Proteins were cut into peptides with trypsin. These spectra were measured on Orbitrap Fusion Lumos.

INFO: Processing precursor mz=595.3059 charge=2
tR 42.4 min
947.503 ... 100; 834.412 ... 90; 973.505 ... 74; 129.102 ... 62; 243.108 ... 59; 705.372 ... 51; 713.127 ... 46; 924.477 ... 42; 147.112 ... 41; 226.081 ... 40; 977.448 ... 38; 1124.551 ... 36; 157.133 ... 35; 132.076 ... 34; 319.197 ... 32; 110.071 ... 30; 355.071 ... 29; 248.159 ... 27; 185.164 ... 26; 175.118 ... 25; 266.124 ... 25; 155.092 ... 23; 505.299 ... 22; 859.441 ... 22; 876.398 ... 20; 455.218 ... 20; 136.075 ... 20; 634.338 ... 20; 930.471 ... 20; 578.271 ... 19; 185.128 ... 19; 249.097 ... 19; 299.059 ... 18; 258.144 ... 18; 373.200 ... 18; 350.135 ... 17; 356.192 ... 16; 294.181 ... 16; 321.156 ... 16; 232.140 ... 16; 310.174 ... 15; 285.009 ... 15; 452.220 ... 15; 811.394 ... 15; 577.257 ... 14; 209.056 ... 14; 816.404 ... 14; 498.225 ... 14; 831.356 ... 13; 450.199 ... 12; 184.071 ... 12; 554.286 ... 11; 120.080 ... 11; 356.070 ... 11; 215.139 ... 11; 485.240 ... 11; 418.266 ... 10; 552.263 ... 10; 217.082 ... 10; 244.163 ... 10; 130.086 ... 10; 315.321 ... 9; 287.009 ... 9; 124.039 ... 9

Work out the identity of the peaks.
147.11 = y1, 248.16 = y2, 319.20 = y3, 418.27 = y4, 505.30 = y5, 634.34 = y6, 705.37 = y7, 834.41 = y8, 947.50 = y9, 243.11 = b2, 356.19 = b3, 485.24 = b4, 129.10 = y1-H2O, 130.09 = y1-NH3, 816.40 = y8-H2O, 930.47 = y9-NH3, 226.08 = b2-NH3, 258.14 = SVA internal

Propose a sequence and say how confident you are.
NQLEAESVATK, 0.99

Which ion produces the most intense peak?
m/z 947.503: y9, the last 9 residues (LEAESVATK), charge 1+.

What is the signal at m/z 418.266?
Identity of m/z 418.266: y4 - the last 4 residues (VATK), charge 1+.

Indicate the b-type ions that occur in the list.
b2, b3 and b4.

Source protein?
Pyruvate kinase (g.25095, A0A1B6G1K6, Cuerna arida), residues 66 to 76.